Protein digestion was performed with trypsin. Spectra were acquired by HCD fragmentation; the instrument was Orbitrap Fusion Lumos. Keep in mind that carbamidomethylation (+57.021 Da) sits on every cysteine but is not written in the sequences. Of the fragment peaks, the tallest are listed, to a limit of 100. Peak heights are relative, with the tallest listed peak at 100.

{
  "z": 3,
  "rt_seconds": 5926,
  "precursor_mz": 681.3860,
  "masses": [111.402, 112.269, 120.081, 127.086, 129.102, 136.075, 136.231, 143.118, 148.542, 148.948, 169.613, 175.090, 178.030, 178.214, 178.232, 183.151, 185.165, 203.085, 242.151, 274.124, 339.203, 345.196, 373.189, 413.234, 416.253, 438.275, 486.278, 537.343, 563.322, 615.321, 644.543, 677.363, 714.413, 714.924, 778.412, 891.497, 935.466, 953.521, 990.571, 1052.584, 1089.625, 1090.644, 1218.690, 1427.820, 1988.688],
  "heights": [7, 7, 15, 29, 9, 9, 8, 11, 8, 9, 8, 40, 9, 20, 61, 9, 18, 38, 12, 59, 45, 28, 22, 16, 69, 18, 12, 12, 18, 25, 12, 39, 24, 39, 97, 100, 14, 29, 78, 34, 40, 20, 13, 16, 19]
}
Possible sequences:
* AMAVLEPLQVVITNFPATK	very strong, 99%
Elemental formula: C94H156N22O26S
Monoisotopic mass: 2041.1282 Da
Intensity explained: 72%
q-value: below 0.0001
Residues the ladder does not order: A1-M2, P7-Q9, P16-K19
Peak identities:
891.497	y_8
778.412	y_7
990.571	y_9
416.253	y_4
274.124	b_3
339.203	internal PLQ
1089.625	y_10
175.090	a_2
677.363	y_6
203.085	b_2
1052.584	b_10
953.521	b_9
345.196	a_4
615.321	b_6
714.413	y_13^2+
373.189	b_4
563.322	y_5
438.275	internal PLQV
1427.820	y_13
120.081	imm F
537.343	internal PLQVV
242.151	internal LQ
486.278	b_5
129.102	y_1-H2O